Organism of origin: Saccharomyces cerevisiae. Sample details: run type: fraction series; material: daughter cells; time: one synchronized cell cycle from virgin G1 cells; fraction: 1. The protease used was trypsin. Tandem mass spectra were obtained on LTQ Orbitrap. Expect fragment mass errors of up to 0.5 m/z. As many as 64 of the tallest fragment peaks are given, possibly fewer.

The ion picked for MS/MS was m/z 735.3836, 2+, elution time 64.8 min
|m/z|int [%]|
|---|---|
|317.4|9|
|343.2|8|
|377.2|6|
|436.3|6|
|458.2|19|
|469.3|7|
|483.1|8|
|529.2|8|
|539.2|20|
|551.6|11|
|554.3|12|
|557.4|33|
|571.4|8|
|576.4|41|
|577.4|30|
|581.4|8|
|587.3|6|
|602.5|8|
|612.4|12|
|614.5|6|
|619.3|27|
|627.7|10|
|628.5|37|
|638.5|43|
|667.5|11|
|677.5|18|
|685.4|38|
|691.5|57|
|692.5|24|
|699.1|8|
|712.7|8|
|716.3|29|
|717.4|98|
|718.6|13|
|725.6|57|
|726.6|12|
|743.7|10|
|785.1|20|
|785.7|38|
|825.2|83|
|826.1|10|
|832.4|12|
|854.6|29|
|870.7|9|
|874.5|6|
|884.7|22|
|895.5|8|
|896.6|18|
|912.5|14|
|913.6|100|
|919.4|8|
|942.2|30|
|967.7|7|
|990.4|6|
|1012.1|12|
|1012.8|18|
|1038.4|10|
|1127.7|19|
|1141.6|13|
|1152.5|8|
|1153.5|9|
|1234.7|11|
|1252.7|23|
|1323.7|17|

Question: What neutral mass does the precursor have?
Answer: By the relation M = (m/z − 1.00728) × 2, M is 1468.753 Da.

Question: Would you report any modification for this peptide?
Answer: Yes, record a heavy SILAC label on K13.

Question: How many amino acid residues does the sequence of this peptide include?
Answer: It has 13 residues.

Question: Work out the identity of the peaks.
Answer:
436.3  y4
551.6  y5 +D
638.5  y6 +S
785.7  y7 +F
913.6  y8 +Q
1012.8  y9 +V
1127.7  y10 +D
628.5  y11++ +Q
343.2  b3 +VDQ
458.2  b4 +D
557.4  b5 +V
685.4  b6 +Q
832.4  b7 +F
919.4  b8 +S
529.2  a5

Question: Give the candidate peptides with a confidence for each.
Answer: VDQDVQFSDLVAK(+6.02)
Confidence: confident, 99%
Other contenders: nothing close

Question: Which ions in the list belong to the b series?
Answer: b3, b4, b5, b6, b7 and b8.

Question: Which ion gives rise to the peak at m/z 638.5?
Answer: m/z 638.5 is identified as y6, representing the last 6 residues (SDLVAK), charge 1+.

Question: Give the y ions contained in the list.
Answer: y4, y5, y6, y7, y8, y9, y10 and y11.